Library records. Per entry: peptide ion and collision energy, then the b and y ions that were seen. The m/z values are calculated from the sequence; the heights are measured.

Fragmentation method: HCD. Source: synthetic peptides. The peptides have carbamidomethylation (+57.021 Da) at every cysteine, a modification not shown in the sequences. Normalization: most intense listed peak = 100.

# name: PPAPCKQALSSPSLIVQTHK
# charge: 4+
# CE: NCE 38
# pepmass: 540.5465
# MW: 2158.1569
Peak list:
- 147.1128 ... 21 <y1+>
- 195.1128 ... 7 <b2+>
- 284.1717 ... 40 <y2+>
- 306.6768 ... 8 <y5++>
- 363.2189 ... 6 <y6++>
- 385.2194 ... 38 <y3+>
- 390.1971 ... 3 <b7++>
- 425.7156 ... 5 <b8++>
- 482.2577 ... 6 <b9++>
- 511.8033 ... 16 <y9++>
- 513.2780 ... 32 <y4+>
- 523.2333 ... 17 <b5+>
- 525.7737 ... 7 <b10++>
- 569.2897 ... 11 <b11++>
- 612.3464 ... 100 <y5+>
- 617.8161 ... 5 <b12++>
- 651.3283 ... 17 <b6+>
- 661.3321 ... 19 <b13++>
- 717.8741 ... 4 <b14++>
- 725.4304 ... 50 <y6+>
- 779.3868 ... 5 <b7+>
- 838.5145 ... 12 <y7+>
- 850.4240 ... 5 <b8+>
- 925.5466 ... 10 <y8+>
- 963.5081 ... 10 <b9+>
- 1022.5993 ... 10 <y9+>
- 1050.5400 ... 7 <b10+>
- 1137.5721 ... 10 <b11+>
- 1196.6633 ... 6 <y11+>
- 1309.7474 ... 2 <y12+>

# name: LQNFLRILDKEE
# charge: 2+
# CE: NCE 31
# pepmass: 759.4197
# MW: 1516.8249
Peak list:
- 148.0604 ... 7 <y1+>
- 242.1499 ... 81 <b2+>
- 277.1030 ... 9 <y2+>
- 356.1928 ... 25 <b3+>
- 386.7269 ... 4 <b6++>
- 405.1980 ... 42 <y3+>
- 443.2689 ... 3 <b7++>
- 499.8109 ... 1 <b8++>
- 503.2613 ... 9 <b4+>
- 508.2928 ... 1 <y8++>
- 520.2249 ... 24 <y4+>
- 557.3244 ... 3 <b9++>
- 581.8270 ... 2 <y9++>
- 616.3453 ... 3 <b5+>
- 621.3719 ... 10 <b10++>
- 633.3090 ... 7 <y5+>
- 638.8484 ... 14 <y10++>
- 685.8932 ... 100 <b11++>
- 702.8777 ... 20 <y11++>
- 746.3931 ... 4 <y6+>
- 772.4464 ... 21 <b6+>
- 885.5305 ... 19 <b7+>
- 902.4942 ... 13 <y7+>
- 998.6146 ... 38 <b8+>
- 1015.5782 ... 19 <y8+>
- 1113.6415 ... 63 <b9+>
- 1162.6466 ... 15 <y9+>
- 1241.7365 ... 21 <b10+>
- 1276.6896 ... 52 <y10+>
- 1370.7791 ... 1 <b11+>
- 1404.7482 ... 3 <y11+>

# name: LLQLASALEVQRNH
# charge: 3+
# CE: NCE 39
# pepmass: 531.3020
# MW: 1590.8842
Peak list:
- 156.0768 ... 100 <y1+>
- 227.1754 ... 27 <b2+>
- 270.1197 ... 8 <y2+>
- 327.1775 ... 4 <y5++>
- 355.2340 ... 24 <b3+>
- 391.6988 ... 9 <y6++>
- 426.2208 ... 18 <y3+>
- 448.2408 ... 15 <y7++>
- 483.7594 ... 11 <y8++>
- 527.2755 ... 14 <y9++>
- 554.2794 ... 47 <y4+>
- 562.7940 ... 12 <y10++>
- 619.3360 ... 8 <y11++>
- 653.3478 ... 56 <y5+>
- 683.3653 ... 3 <y12++>
- 782.3904 ... 70 <y6+>
- 895.4744 ... 54 <y7+>
- 966.5115 ... 23 <y8+>
- 1053.5436 ... 30 <y9+>
- 1124.5807 ... 31 <y10+>
- 1237.6648 ... 5 <y11+>

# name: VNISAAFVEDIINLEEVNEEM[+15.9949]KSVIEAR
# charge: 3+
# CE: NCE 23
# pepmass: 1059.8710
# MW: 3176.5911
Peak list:
- 175.1190 ... 37 <y1+>
- 214.1186 ... 100 <b2+>
- 246.1561 ... 13 <y2+>
- 327.2027 ... 22 <b3+>
- 414.2347 ... 18 <b4+>
- 485.2718 ... 22 <b5+>
- 556.3090 ... 27 <b6+>
- 703.3774 ... 15 <b7+>
- 953.4648 ... 15 <y16++>
- 1078.5562 ... 14 <y9+>
- 1124.0623 ... 27 <y19++>
- 1159.5994 ... 16 <b11+>
- 1188.5836 ... 48 <y20++>
- 1238.1178 ... 59 <y21++>
- 1311.6520 ... 49 <y22++>
- 1321.6416 ... 12 <y11+>
- 1347.1705 ... 57 <y23++>
- 1382.6891 ... 26 <y24++>
- 1426.2051 ... 28 <y25++>
- 1482.7472 ... 17 <y26++>
- 1549.7527 ... 14 <y13+>

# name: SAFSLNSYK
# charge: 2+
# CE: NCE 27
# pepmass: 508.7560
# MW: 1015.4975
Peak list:
- 147.1128 ... 4 <y1+>
- 159.0764 ... 50 <b2+>
- 306.1448 ... 10 <b3+>
- 310.1761 ... 5 <y2+>
- 312.6712 ... 1 <y5++>
- 356.1872 ... 1 <y6++>
- 393.1768 ... 3 <b4+>
- 397.2082 ... 8 <y3+>
- 429.7214 ... 39 <y7++>
- 465.2400 ... 1 <y8++>
- 506.2609 ... 1 <b5+>
- 511.2511 ... 17 <y4+>
- 624.3351 ... 33 <y5+>
- 707.3359 ... 1 <b7+>
- 711.3672 ... 95 <y6+>
- 858.4356 ... 100 <y7+>
- 870.3992 ... 1 <b8+>
- 929.4727 ... 4 <y8+>

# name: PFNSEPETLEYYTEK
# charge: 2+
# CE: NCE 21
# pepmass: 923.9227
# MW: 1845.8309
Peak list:
- 147.1128 ... 7 <y1+>
- 245.1284 ... 18 <b2+>
- 359.1714 ... 24 <b3+>
- 377.2031 ... 10 <y3+>
- 446.2034 ... 15 <b4+>
- 540.2664 ... 10 <y4+>
- 575.2460 ... 86 <b5+>
- 703.3297 ... 12 <y5+>
- 832.3723 ... 11 <y6+>
- 945.4564 ... 8 <y7+>
- 1046.5040 ... 5 <y8+>
- 1272.5994 ... 100 <y10+>
- 1401.6420 ... 7 <y11+>
- 1488.6741 ... 6 <y12+>
- 1602.7169 ... 10 <y13+>

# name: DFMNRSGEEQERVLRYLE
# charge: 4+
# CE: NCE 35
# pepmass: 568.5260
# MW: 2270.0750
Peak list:
- 148.0604 ... 5 <y1+>
- 261.1445 ... 1 <y2+>
- 263.1026 ... 5 <b2+>
- 424.2078 ... 1 <y3+>
- 474.7849 ... 1 <y7++>
- 539.3062 ... 2 <y8++>
- 580.3090 ... 1 <y4+>
- 588.6393 ... 3 <y14+++>
- 603.3355 ... 3 <y9++>
- 626.6536 ... 28 <y15+++>
- 667.8568 ... 4 <y10++>
- 670.3338 ... 100 <y16+++>
- 693.3930 ... 1 <y5+>
- 719.3566 ... 3 <y17+++>
- 732.3781 ... 1 <y11++>
- 760.8888 ... 2 <y12++>
- 792.4614 ... 1 <y6+>
- 804.4048 ... 2 <y13++>

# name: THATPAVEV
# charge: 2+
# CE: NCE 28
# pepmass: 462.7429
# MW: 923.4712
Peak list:
- 118.0863 ... 37 <y1+>
- 239.1139 ... 15 <b2+>
- 247.1288 ... 14 <y2+>
- 254.6293 ... 4 <b5++>
- 290.1479 ... 5 <b6++>
- 310.1510 ... 20 <b3+>
- 339.6821 ... 7 <b7++>
- 346.1973 ... 2 <y3+>
- 404.2034 ... 4 <b8++>
- 411.1987 ... 54 <b4+>
- 508.2514 ... 2 <b5+>
- 514.2871 ... 1 <y5+>
- 579.2885 ... 100 <b6+>
- 615.3348 ... 1 <y6+>
- 678.3569 ... 87 <b7+>
- 807.3995 ... 39 <b8+>

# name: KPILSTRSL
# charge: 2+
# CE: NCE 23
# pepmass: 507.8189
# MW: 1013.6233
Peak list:
- 219.1339 ... 1 <y2+>
- 226.1550 ... 18 <b2+>
- 339.2391 ... 15 <b3+>
- 395.2451 ... 1 <y7++>
- 398.7556 ... 5 <b7++>
- 442.2716 ... 4 <b8++>
- 443.7715 ... 90 <y8++>
- 452.3231 ... 14 <b4+>
- 476.2827 ... 5 <y4+>
- 539.3552 ... 2 <b5+>
- 563.3148 ... 30 <y5+>
- 676.3988 ... 46 <y6+>
- 789.4828 ... 40 <y7+>
- 886.5356 ... 100 <y8+>

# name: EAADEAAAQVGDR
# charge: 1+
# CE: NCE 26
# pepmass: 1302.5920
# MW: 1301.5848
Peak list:
- 175.1190 ... 55 <y1+>
- 290.1459 ... 2 <y2+>
- 347.1674 ... 3 <y3+>
- 387.1510 ... 2 <b4+>
- 446.2358 ... 5 <y4+>
- 574.2944 ... 3 <y5+>
- 587.2308 ... 3 <b6+>
- 645.3315 ... 4 <y6+>
- 658.2679 ... 7 <b7+>
- 716.3686 ... 3 <y7+>
- 729.3050 ... 8 <b8+>
- 787.4057 ... 28 <y8+>
- 857.3635 ... 9 <b9+>
- 916.4483 ... 100 <y9+>
- 956.4319 ... 11 <b10+>
- 1013.4534 ... 3 <b11+>
- 1102.5123 ... 6 <y11+>
- 1128.4803 ... 12 <b12+>
- 1173.5494 ... 18 <y12+>

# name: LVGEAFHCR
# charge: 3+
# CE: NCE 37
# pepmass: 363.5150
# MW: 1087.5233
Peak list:
- 175.1190 ... 48 <y1+>
- 213.1598 ... 5 <b2+>
- 236.6079 ... 72 <y3++>
- 310.1421 ... 24 <y4++>
- 335.1496 ... 80 <y2+>
- 345.6606 ... 9 <y5++>
- 438.6927 ... 4 <y7++>
- 472.2085 ... 100 <y3+>
- 619.2769 ... 59 <y4+>
- 690.3140 ... 59 <y5+>
- 819.3566 ... 6 <y6+>
- 876.3781 ... 21 <y7+>

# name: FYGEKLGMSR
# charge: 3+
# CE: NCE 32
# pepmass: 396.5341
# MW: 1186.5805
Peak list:
- 175.1190 ... 27 <y1+>
- 262.1510 ... 8 <y2+>
- 282.1521 ... 1 <y5++>
- 311.1390 ... 3 <b2+>
- 346.1996 ... 18 <y6++>
- 368.1605 ... 1 <b3+>
- 393.1915 ... 6 <y3+>
- 410.7209 ... 3 <y7++>
- 439.2317 ... 21 <y8++>
- 450.2129 ... 100 <y4+>
- 520.7633 ... 16 <y9++>
- 563.2970 ... 96 <y5+>
- 691.3920 ... 25 <y6+>
- 820.4346 ... 4 <y7+>
- 877.4560 ... 8 <y8+>

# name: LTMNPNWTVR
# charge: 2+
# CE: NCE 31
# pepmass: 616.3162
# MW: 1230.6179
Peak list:
- 175.1190 ... 7 <y1+>
- 215.1390 ... 19 <b2+>
- 274.1874 ... 3 <y2+>
- 375.2350 ... 7 <y3+>
- 386.7086 ... 18 <y6++>
- 443.7301 ... 4 <y7++>
- 460.2224 ... 3 <b4+>
- 509.2504 ... 1 <y8++>
- 557.2752 ... 1 <b5+>
- 559.7742 ... 1 <y9++>
- 561.3143 ... 7 <y4+>
- 675.3573 ... 7 <y5+>
- 772.4100 ... 100 <y6+>
- 886.4530 ... 41 <y7+>
- 1017.4935 ... 38 <y8+>
- 1118.5411 ... 10 <y9+>

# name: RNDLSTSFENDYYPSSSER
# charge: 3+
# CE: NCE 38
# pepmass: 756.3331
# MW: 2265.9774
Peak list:
- 175.1190 ... 32 <y1+>
- 331.6588 ... 11 <y6++>
- 344.1747 ... 4 <b6++>
- 386.1783 ... 19 <b3+>
- 391.1936 ... 5 <y3+>
- 478.2256 ... 11 <y4+>
- 499.2623 ... 8 <b4+>
- 565.2576 ... 21 <y5+>
- 586.2944 ... 10 <b5+>
- 662.3104 ... 100 <y6+>
- 687.3420 ... 9 <b6+>
- 774.3741 ... 14 <b7+>
- 825.3737 ... 24 <y7+>
- 921.4424 ... 12 <b8+>
- 988.4371 ... 14 <y8+>
- 1050.4851 ... 10 <b9+>
- 1103.4640 ... 4 <y9+>
- 1279.5549 ... 26 <b11+>
- 1442.6183 ... 6 <b12+>